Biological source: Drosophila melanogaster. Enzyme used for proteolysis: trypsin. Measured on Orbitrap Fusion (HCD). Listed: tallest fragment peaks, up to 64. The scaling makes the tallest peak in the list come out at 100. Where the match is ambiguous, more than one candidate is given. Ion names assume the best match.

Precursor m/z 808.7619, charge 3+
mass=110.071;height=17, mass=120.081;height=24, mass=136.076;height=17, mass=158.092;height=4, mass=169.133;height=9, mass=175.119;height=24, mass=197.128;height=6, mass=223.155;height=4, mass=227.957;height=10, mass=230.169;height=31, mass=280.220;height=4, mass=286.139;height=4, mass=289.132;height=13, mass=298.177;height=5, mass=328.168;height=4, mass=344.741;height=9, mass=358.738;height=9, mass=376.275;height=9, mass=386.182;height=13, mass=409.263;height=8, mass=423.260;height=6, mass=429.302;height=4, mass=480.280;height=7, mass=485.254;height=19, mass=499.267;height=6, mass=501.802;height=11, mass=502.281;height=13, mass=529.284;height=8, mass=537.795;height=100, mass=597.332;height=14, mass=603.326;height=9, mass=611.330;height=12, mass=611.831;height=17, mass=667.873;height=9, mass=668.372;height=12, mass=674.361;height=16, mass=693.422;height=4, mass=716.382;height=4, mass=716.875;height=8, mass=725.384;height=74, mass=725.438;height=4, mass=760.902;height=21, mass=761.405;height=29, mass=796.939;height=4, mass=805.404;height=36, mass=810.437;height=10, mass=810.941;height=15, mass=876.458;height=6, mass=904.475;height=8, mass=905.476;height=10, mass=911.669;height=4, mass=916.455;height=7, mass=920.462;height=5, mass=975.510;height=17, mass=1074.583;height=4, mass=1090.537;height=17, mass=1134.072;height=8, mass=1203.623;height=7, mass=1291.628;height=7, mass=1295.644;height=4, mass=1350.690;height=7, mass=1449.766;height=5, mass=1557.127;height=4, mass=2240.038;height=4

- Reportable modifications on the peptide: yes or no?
  Yes, this peptide carries a TMT 6/10/11-plex tag on the N-terminus and a TMT 6/10/11-plex tag on K1.

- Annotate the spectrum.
  175.119  y1
502.281  y4
603.326  y5
674.361  y6
805.404  y7
904.475  y8
975.510  y9
1090.537  y10
1203.623  y11
1350.690  y12
358.738  b2++
423.260  b3++
480.280  b4++
1074.583  b5
537.795  b5++
611.330  b6++
667.873  b7++
1449.766  b8
725.384  b8++
760.902  b9++
810.437  b10++
158.092  y1-NH3
289.132  y2-NH3
485.254  y4-NH3
529.284  b5-NH3++
716.382  b8-H2O++
716.875  b8-NH3++
169.133  int PV-CO
197.128  int PV
286.139  int DAV
298.177  int TPV
328.168  int PVM
120.081  Imm-F
230.169  intact tag
611.831  b6++ iso1
668.372  b7++ iso1
761.405  b9++ iso1
810.941  b10++ iso1

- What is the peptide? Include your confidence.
  (tmt)-K(tmt)EENDFLDAVMATPVMR (prob. 0.99)